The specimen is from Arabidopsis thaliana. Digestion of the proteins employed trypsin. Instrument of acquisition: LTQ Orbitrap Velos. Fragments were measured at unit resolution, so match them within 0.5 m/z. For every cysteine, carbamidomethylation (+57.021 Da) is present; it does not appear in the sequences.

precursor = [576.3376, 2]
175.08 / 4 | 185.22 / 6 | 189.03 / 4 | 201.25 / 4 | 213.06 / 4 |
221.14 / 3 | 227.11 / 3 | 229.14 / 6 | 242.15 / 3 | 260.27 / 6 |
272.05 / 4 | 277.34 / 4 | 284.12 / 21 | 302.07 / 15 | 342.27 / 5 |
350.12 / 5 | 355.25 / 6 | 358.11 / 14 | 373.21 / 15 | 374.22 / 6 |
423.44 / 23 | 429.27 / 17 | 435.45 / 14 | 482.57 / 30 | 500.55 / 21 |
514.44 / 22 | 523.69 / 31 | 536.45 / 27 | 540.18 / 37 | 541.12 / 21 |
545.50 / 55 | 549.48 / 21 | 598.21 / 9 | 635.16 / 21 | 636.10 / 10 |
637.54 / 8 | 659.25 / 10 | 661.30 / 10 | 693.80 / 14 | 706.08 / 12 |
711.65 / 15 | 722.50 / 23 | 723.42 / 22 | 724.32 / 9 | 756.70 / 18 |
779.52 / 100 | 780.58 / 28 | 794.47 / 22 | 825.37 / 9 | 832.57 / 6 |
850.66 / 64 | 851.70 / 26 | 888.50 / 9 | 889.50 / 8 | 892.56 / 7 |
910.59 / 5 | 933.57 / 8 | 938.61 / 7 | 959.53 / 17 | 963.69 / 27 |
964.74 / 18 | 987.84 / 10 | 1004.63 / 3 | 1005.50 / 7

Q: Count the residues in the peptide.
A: 11 residues.

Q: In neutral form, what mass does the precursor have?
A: 1150.661 Da [(m/z − 1.00728) × 2].

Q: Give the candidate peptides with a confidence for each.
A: TSLAGSVLYLK (confidence 99%)

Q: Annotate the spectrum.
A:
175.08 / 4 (?) | 185.22 / 6 (?) | 189.03 / 4 (b2) | 201.25 / 4 (?) | 213.06 / 4 (?) |
221.14 / 3 (?) | 227.11 / 3 (?) | 229.14 / 6 (?) | 242.15 / 3 (?) | 260.27 / 6 (y2) |
272.05 / 4 (?) | 277.34 / 4 (?) | 284.12 / 21 (?) | 302.07 / 15 (?) | 342.27 / 5 (?) |
350.12 / 5 (?) | 355.25 / 6 (b4-H2O) | 358.11 / 14 (?) | 373.21 / 15 (b4) | 374.22 / 6 (?) |
423.44 / 23 (y3) | 429.27 / 17 (?) | 435.45 / 14 (?) | 482.57 / 30 (y9++) | 500.55 / 21 (?) |
514.44 / 22 (?) | 523.69 / 31 (?) | 536.45 / 27 (y4) | 540.18 / 37 (?) | 541.12 / 21 (?) |
545.50 / 55 (?) | 549.48 / 21 (?) | 598.21 / 9 (?) | 635.16 / 21 (?) | 636.10 / 10 (?) |
637.54 / 8 (?) | 659.25 / 10 (?) | 661.30 / 10 (?) | 693.80 / 14 (?) | 706.08 / 12 (?) |
711.65 / 15 (?) | 722.50 / 23 (y6) | 723.42 / 22 (?) | 724.32 / 9 (?) | 756.70 / 18 (?) |
779.52 / 100 (y7) | 780.58 / 28 (y7 isotope) | 794.47 / 22 (?) | 825.37 / 9 (?) | 832.57 / 6 (y8-H2O) |
850.66 / 64 (y8) | 851.70 / 26 (y8 isotope) | 888.50 / 9 (?) | 889.50 / 8 (?) | 892.56 / 7 (b9) |
910.59 / 5 (?) | 933.57 / 8 (?) | 938.61 / 7 (?) | 959.53 / 17 (?) | 963.69 / 27 (y9) |
964.74 / 18 (y9 isotope) | 987.84 / 10 (?) | 1004.63 / 3 (?) | 1005.50 / 7 (?)

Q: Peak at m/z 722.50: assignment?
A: m/z 722.50 is y6: the last 6 residues (SVLYLK), charge 1+.